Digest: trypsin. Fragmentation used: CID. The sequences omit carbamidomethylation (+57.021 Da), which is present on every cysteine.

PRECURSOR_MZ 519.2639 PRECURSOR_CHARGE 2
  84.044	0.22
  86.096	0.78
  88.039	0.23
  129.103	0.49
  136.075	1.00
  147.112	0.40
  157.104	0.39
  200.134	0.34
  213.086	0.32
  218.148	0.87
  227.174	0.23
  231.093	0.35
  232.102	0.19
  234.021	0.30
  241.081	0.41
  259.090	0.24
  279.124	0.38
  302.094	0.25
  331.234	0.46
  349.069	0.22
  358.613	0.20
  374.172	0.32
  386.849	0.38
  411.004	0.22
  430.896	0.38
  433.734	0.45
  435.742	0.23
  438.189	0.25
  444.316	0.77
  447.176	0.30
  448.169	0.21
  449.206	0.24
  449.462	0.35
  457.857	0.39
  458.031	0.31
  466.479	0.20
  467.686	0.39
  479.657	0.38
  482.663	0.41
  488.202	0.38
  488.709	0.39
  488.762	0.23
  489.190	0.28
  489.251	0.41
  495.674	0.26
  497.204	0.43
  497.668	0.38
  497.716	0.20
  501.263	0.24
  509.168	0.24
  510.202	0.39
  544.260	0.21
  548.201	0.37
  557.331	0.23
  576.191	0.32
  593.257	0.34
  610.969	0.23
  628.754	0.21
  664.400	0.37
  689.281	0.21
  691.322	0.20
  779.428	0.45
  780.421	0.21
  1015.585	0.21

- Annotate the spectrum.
  136.08: imm. Y | 218.15: y2 | 86.10: imm. L/I | 444.32: y4 | 129.10: y1-H2O | 331.23: y3 | 779.43: y7 | 241.08: b2-H2O | 147.11: y1 | 664.40: y6 | 231.09: a2 | 576.19: b5-H2O | 259.09: b2 | 88.04: imm. D | 84.04: imm. E-H2O | 689.28: b6-H2O

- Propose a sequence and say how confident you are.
  * EEDGYIIAK (0.99)

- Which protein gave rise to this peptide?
  Thioredoxin reductase (trxB, I3R3N7), residues 278 to 286.

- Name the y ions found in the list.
  y1, y2, y3, y4, y6 and y7.

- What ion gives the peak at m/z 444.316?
  m/z 444.316 represents y4, namely the last 4 residues (IIAK), charge 1+.

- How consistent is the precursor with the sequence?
  With a calculated m/z of 519.2611, the error comes to +5.4 ppm.